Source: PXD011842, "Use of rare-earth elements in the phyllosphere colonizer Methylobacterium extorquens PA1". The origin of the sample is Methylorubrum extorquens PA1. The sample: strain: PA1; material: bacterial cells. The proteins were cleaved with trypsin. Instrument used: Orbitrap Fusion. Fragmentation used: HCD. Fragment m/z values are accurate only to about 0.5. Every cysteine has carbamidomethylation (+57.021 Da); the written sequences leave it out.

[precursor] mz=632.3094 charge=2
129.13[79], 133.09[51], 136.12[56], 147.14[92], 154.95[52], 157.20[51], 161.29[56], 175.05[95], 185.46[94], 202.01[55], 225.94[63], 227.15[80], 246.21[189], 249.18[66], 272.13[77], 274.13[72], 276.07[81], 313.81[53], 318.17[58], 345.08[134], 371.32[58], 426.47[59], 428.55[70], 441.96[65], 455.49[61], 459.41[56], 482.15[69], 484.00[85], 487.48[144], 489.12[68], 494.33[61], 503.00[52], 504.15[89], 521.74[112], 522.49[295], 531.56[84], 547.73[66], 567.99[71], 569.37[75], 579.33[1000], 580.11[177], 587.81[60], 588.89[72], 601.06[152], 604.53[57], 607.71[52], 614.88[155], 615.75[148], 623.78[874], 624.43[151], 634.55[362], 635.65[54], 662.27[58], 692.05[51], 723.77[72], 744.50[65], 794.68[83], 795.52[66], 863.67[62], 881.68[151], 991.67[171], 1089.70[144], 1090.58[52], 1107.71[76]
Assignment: RAAESDLGGTMR
Confidence: 90%
Modified residues: none
Chemical formula: C49H86N18O19S
Monoisotopic mass: 1262.6037 Da
Intensity explained: 26%
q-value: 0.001
From protein: CTP synthase (pyrG, B7KUU9)
Taxon: Methylorubrum extorquens
Observed mass: 1262.604 Da
Residues whose order the peaks leave open: A2-E4, S5-D6, L7-M11
Labelled peaks: 175.05: y1 +R, 634.55: y6, 1107.71: y11, 428.55: b4, 1089.70: b11, 157.20: y1-H2O, 129.13: a1, 487.48: a5, 623.78: precursor-H2O^2, 635.65: y6 iso1